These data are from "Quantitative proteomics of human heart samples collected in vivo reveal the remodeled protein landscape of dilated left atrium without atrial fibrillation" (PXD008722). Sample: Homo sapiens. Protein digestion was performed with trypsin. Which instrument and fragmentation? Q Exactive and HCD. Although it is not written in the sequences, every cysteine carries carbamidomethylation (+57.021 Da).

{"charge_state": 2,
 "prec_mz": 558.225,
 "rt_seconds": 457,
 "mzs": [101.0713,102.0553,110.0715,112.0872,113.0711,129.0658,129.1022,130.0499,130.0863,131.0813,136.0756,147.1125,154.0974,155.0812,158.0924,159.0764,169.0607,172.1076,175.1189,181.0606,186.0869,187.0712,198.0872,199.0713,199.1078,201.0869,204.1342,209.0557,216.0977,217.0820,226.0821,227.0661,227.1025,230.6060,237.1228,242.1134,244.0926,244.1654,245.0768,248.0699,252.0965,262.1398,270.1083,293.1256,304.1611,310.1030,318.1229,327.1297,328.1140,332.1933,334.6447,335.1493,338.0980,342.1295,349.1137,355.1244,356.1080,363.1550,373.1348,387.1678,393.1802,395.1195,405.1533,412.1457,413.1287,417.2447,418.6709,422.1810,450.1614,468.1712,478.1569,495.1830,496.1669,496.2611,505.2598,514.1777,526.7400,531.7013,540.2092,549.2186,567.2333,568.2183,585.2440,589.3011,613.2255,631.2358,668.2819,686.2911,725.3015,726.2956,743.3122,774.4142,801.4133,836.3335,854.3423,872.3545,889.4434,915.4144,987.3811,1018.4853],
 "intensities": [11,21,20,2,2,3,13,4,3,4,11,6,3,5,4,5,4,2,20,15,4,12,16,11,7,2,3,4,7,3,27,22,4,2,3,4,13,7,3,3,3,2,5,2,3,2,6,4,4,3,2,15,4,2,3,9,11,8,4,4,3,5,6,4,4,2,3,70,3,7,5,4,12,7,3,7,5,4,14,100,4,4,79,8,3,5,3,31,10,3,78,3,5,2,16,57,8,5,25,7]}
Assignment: QDEGTYSCR
Estimated confidence: 99%
Molecular formula: C43H66N14O19S
Matched intensity: 70%
Backbone bonds with an ion: 8 of 8
From protein: Obscurin (OBSCN, Q5VST9)
Protein positions: 863-871
Explained peaks: 175.1189 (y1); 335.1493 (y2); 422.1810 (y3); 585.2440 (y4); 293.1256 (y4(2+)); 686.2911 (y5); 743.3122 (y6); 872.3545 (y7); 987.3811 (y8); 244.0926 (b2); 373.1348 (b3); 158.0924 (y1-NH3); 318.1229 (y2-NH3); 405.1533 (y3-NH3); 567.2333 (y4-H2O); 568.2183 (y4-NH3); 668.2819 (y5-H2O); 334.6447 (y5-H2O(2+)); 725.3015 (y6-H2O); 363.1550 (y6-H2O(2+)); 854.3423 (y7-H2O); 226.0821 (b2-H2O); 227.0661 (b2-NH3); 355.1244 (b3-H2O); 356.1080 (b3-NH3); 412.1457 (b4-H2O); 413.1287 (b4-NH3); 514.1777 (b5-NH3); 101.0713 (a1); 216.0977 (a2); 549.2186 (p-H2O(2+)); 131.0813 (internal GT-CO); 159.0764 (internal GT); 169.0607 (internal EG-H2O); 187.0712 (internal EG); 217.0820 (internal DE-CO); 245.0768 (internal DE); 248.0699 (internal SC); 102.0553 (imm E); 112.0872 (imm R-NH3); 136.0756 (imm Y)